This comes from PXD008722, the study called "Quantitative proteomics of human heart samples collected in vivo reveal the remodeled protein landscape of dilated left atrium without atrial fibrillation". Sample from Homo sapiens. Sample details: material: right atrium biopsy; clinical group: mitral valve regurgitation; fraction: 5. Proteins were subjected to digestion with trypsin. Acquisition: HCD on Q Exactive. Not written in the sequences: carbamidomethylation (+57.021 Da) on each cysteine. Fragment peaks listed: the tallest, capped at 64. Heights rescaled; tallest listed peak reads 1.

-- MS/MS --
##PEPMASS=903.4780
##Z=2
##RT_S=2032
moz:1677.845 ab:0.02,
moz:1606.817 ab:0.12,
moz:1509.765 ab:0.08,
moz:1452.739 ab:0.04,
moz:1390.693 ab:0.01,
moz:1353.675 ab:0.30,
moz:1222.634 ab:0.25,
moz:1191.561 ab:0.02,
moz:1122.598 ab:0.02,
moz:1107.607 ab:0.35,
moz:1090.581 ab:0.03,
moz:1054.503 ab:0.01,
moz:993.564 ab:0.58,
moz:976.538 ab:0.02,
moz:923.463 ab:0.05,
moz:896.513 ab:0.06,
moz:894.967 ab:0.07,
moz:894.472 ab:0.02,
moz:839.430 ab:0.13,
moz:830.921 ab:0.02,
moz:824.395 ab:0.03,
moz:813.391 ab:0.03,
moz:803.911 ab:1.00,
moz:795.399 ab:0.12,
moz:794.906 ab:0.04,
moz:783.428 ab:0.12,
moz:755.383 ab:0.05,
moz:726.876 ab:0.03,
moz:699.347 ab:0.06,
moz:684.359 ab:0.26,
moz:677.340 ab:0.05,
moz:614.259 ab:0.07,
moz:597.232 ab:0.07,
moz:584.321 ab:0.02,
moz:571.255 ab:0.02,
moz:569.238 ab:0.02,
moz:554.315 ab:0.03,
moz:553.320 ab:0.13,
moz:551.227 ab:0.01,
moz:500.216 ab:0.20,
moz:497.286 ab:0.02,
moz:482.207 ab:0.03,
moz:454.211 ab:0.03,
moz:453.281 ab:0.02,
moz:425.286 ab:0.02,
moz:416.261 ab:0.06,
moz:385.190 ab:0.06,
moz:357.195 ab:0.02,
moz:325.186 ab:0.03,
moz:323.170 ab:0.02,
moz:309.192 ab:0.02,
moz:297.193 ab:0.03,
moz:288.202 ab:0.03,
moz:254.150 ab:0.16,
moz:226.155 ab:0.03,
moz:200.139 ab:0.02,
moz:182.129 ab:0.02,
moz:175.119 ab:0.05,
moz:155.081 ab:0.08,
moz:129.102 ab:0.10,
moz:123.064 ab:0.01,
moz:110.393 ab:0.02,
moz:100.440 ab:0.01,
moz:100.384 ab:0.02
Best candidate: KAPGVMDNPLVMHQLR (0.99)
Modifications: none
Calculated mass: 1804.9440 Da
Precursor error: -1.4 ppm
Bonds covered: 15 of 15
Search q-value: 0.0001
Protein match: Myosin-6 (MYH6, P13533)
Observed mass: 1804.941 Da
Residues the ladder does not order: none
Peak labels: int. PG at 155.081, y1 at 175.119, b2-H2O at 182.129, b2 at 200.139, int. PGV at 254.150, y2 at 288.202, b3 at 297.193, int. NPL at 325.186, int. PGVM at 385.190, y3 at 416.261, a5 at 425.286, b5 at 453.281, y8++ at 497.286, int. PGVMD at 500.216, y4 at 553.320, b6 at 584.321, int. PGVMDN at 614.259, y11++ at 677.340, y5 at 684.359, b7 at 699.347, y12++ at 726.876, y13++ at 755.383, y6 at 783.428, y14-H2O++ at 794.906, y14-NH3++ at 795.399, y14++ at 803.911, b8 at 813.391, y15-NH3++ at 830.921, y15++ at 839.430, prec-H2O++ at 894.472, prec-NH3++ at 894.967, y7 at 896.513, y8-NH3 at 976.538, y8 at 993.564, y9-NH3 at 1090.581, y9 at 1107.607, b11 at 1122.598, y10 at 1222.634, y11 at 1353.675, b13 at 1390.693, y12 at 1452.739, y13 at 1509.765, y14 at 1606.817, y15 at 1677.845